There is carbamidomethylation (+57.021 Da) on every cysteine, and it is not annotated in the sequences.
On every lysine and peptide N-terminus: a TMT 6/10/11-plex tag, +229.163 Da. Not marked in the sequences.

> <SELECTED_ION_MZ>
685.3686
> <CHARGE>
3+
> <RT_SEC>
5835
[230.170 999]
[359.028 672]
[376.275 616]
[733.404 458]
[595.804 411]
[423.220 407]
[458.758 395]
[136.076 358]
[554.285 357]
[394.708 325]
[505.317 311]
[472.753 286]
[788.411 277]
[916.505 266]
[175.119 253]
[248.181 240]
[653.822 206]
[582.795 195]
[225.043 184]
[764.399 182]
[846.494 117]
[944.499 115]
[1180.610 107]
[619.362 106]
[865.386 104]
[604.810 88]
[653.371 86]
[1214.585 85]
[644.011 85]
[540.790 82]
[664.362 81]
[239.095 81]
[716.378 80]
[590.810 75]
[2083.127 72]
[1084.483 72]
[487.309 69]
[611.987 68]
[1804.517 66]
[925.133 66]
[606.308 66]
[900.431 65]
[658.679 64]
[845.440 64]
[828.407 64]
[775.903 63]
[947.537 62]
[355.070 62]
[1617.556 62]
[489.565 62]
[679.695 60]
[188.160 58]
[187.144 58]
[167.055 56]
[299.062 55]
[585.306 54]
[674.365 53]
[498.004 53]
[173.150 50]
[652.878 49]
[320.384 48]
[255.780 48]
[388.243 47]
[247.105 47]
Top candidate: RTEGDGVYTLNNEK (confidence 0.99)
Elemental formula: C82[13C]8H146N22[15N]2O30; Theoretical neutral mass: 2053.0846 Da; Error: -0.3 ppm; Share of listed intensity explained: 56%; Bonds covered: 9 of 13; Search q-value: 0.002; From protein: Haptoglobin (HP, P00738); Taxon: Homo sapiens; Observed mass: 2053.084 Da; Cleavage: one end was not made by the enzyme; Residues whose order the peaks leave open: R1-D5
Labelled peaks: immonium Y at 136.076, tag ion at 230.170, y1 at 376.275, b5^2+ at 394.708, b6^2+ at 423.220, b7^2+ at 472.753, y2-H2O at 487.309, y2 at 505.317, b8^2+ at 554.285, b9-H2O^2+ at 595.804, b9^2+ at 604.810, y3 at 619.362, precursor-NH3^3+ at 679.695, y4-NH3 at 716.378, y4 at 733.404, b5 at 788.411, b6-NH3 at 828.407, b6 at 845.440, y5 at 846.494, a7 at 916.505, b7 at 944.499, y6 at 947.537

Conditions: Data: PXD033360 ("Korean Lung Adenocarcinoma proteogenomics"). The sample is from Homo sapiens. Sample conditions: material: lung tissue; clinical group: never-smoker lung adenocarcinoma without EGFR or ALK alteration; extract: tryptic peptides, high-pH reversed-phase fraction, global proteome; fraction: 3. Proteins were cut into peptides with trypsin. The mass spectrometer used was Q Exactive, with HCD as the fragmentation method.